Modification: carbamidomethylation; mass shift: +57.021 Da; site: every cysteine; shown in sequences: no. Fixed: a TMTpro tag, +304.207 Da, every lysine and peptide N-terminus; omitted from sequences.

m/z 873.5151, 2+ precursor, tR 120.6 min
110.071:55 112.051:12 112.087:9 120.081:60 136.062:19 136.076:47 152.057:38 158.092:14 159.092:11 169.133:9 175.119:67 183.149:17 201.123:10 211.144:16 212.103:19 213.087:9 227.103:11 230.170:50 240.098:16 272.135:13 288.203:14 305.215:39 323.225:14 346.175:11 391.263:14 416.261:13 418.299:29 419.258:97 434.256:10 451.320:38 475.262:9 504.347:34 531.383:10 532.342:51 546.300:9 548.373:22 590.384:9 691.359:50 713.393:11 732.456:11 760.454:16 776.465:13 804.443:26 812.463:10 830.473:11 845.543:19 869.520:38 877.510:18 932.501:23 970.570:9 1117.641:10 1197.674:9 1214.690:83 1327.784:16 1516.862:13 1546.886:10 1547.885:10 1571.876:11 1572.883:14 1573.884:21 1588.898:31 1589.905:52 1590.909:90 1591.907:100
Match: NLPFTPILASVNR (secure, 99%)
Modifications: only the fixed ones; Calculated mass: 1745.0160 Da; Explained intensity: 38%; Species: Homo sapiens; Order taken from the database: P6-L8, S10-N12
Interpreted peaks: imm. R-17 112.087, imm. F 120.081, y1-17 158.092, y1 175.119, y2-17 272.135, whole tag 305.215, int. PFT 346.175, a1 391.263, b1 419.258, y4 475.262, a2 504.347, b2 532.342, y5 546.300, b4 776.465, y8 869.520, b5 877.510, y9 970.570, y10 1117.641, y11-17 1197.674, y11 1214.690, y12 1327.784

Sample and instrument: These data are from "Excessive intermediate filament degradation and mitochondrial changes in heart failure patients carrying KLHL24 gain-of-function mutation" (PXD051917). Organism of origin: Homo sapiens. Cleaved with trypsin. Fragmentation by HCD; spectra measured on Orbitrap Exploris 480.